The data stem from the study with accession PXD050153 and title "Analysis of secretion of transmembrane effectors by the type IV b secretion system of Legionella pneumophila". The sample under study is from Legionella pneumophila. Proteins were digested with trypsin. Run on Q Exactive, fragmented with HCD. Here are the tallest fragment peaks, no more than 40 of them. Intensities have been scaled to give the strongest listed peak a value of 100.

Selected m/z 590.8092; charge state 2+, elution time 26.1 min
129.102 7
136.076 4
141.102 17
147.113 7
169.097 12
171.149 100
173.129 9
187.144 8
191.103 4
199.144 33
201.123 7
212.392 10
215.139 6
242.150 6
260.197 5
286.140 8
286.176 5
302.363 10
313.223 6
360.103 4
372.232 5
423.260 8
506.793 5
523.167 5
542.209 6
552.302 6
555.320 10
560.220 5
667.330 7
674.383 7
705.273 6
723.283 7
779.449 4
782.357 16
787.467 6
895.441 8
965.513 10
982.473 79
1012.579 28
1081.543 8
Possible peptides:
1. VVSLDDQ(+0.98)YIK (confident, 99%)
Modified residues: deamidation on Q7 | Chemical formula: C53H85N11O19 | Precursor mass error: +1.3 ppm | Matched intensity: 63% | Backbone bonds with an ion: 9 of 9 | Taxon: Legionella pneumophila | Order taken from the database: none
Marked peaks: 129.102 y1-H2O | 136.076 imm. Y | 147.113 y1 | 171.149 a2 | 173.129 internal SL-CO | 199.144 b2 | 201.123 internal SL | 260.197 y2 | 286.176 b3 | 360.103 internal DDQ(+0.98) | 423.260 y3 | 523.167 internal DDQ(+0.98)Y | 552.302 y4 | 667.330 y5 | 782.357 y6 | 895.441 y7 | 982.473 y8 | 1081.543 y9